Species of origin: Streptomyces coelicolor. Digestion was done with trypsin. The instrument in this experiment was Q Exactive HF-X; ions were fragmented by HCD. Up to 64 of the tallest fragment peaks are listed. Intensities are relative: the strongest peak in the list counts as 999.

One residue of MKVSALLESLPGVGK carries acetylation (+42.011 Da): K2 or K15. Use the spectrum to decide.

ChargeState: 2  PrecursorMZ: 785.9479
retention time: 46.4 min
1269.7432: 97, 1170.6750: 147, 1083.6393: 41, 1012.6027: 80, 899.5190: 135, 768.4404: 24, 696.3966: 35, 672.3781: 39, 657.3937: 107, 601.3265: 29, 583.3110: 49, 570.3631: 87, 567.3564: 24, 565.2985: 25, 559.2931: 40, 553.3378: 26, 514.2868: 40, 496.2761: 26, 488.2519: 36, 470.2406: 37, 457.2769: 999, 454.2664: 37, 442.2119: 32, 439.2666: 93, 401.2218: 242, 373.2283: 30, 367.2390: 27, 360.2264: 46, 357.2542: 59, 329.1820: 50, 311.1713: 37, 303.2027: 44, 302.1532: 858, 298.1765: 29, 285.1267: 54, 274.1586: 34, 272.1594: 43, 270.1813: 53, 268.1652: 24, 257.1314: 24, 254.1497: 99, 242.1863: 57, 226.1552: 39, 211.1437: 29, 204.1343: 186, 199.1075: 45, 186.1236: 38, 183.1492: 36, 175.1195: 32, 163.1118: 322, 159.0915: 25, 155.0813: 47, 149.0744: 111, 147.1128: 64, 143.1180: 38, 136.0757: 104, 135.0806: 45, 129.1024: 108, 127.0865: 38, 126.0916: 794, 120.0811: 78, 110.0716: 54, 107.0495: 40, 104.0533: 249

The modification must be on K2, not on K15, to fit b2 at 302.1532, b3 at 401.2218 and y5 at 457.2769. So it is K2: MK[Acetyl]VSALLESLPGVGK.

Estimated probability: 0.99
Fragment matches:
| m/z | ion |
|---|---|
| 147.1128 | y1 +K |
| 204.1343 | y2 +G |
| 303.2027 | y3 +V |
| 360.2264 | y4 +G |
| 457.2769 | y5 +P |
| 570.3631 | y6 +L |
| 657.3937 | y7 +S |
| 899.5190 | y9 +LE |
| 1012.6027 | y10 +L |
| 1083.6393 | y11 +A |
| 1170.6750 | y12 +S |
| 1269.7432 | y13 +V |
| 302.1532 | b2 +MK[Acetyl] |
| 401.2218 | b3 +V |
| 488.2519 | b4 +S |
| 559.2931 | b5 +A |
| 672.3781 | b6 +L |
| 129.1024 | y1-H2O |
| 186.1236 | y2-H2O |
| 553.3378 | y6-NH3 |
| 285.1267 | b2-NH3 |
| 470.2406 | b4-H2O |
| 274.1586 | a2 |
| 373.2283 | a3 |
| 127.0865 | int(PG-CO) |
| 155.0813 | int(PG) |
| 183.1492 | int(LP-CO) |
| 211.1437 | int(LP) |
| 242.1863 | int(K[Acetyl]V-CO) |
| 254.1497 | int(PGV) |
| 268.1652 | int(LPG) |
| 270.1813 | int(K[Acetyl]V) |
| 272.1594 | int(SAL) |
| 298.1765 | int(SLP) |
| 311.1713 | int(PGVG) |
| 104.0533 | immonium M |
| 126.0916 | immonium K(ac)-NH3 |
| 143.1180 | immonium K(ac) |